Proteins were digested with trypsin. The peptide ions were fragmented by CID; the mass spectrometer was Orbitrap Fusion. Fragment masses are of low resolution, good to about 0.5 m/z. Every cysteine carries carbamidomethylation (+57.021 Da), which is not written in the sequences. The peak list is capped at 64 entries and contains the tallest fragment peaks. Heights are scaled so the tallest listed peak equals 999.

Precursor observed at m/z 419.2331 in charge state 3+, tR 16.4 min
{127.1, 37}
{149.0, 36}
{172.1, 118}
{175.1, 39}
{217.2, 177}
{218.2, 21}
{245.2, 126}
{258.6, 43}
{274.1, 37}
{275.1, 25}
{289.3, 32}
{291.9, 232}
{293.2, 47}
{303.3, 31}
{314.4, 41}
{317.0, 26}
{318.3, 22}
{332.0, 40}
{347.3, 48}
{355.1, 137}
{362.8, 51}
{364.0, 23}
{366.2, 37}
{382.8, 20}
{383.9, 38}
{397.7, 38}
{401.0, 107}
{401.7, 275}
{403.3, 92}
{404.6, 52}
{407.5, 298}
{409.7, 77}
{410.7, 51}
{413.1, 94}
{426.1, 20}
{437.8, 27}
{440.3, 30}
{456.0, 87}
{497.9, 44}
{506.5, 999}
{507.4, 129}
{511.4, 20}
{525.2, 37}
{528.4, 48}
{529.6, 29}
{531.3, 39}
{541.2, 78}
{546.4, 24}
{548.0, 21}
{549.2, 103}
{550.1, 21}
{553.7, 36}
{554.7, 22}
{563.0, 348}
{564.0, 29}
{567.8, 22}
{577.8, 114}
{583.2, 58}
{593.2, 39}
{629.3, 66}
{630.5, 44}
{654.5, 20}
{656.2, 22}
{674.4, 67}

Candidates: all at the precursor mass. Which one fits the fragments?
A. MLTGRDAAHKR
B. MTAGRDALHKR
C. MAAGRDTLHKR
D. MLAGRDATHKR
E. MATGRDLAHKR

The answer is A, MLTGRDAAHKR. The counts of b and y ions that match are 12 for A, 7 for B, 8 for C, 9 for D and 7 for E.

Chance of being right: 99%
Fragment annotation:
- 175.1: y1
- 217.2: a2
- 245.2: b2
- 291.9: y5²⁺
- 303.3: y2
- 318.3: a3
- 403.3: b4
- 440.3: y3
- 456.0: y8²⁺
- 506.5: y9²⁺
- 511.4: y4
- 563.0: y10²⁺
- 674.4: b6